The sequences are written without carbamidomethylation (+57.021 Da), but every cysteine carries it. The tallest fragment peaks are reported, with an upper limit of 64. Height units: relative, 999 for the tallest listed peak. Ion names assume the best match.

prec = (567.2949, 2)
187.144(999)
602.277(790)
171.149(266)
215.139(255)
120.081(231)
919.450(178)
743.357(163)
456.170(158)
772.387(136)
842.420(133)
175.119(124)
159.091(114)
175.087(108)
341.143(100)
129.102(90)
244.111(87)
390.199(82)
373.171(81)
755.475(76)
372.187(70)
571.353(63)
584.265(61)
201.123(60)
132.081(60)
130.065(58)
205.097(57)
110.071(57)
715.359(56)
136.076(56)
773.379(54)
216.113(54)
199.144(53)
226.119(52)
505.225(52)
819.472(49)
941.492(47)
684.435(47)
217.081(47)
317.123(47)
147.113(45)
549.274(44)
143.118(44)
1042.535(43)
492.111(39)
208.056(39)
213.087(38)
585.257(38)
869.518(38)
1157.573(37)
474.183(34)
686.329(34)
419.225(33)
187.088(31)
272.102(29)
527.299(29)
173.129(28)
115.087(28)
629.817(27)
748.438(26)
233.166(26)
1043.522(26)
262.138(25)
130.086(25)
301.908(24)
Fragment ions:
147.11: y(1)
262.14: y(2)
390.20: y(3)
505.23: y(4)
602.28: y(5)
715.36: y(6)
772.39: y(7)
919.45: y(8)
215.14: b(2)
419.23: b(4)
129.10: y(1)-H2O
130.09: y(1)-NH3
372.19: y(3)-H2O
373.17: y(3)-NH3
584.27: y(5)-H2O
585.26: y(5)-NH3
187.14: a(2)
205.10: int FG
213.09: int PD
341.14: int PDQ
456.17: int PDQD
120.08: imm. F
Call: TLFGIPDQDK
P(correct): 0.99
Modified residues: none | Calculated monoisotopic mass: 1132.5764 Da | Precursor error: -1.1 ppm | Matched intensity: 59% | Bonds covered: 8 of 9 | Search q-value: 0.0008 | Termini: one end was not made by the enzyme | Order taken from the database: T1-L2

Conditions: The proteins had been digested by trypsin. Instrument used: Q Exactive. Fragmentation used: HCD.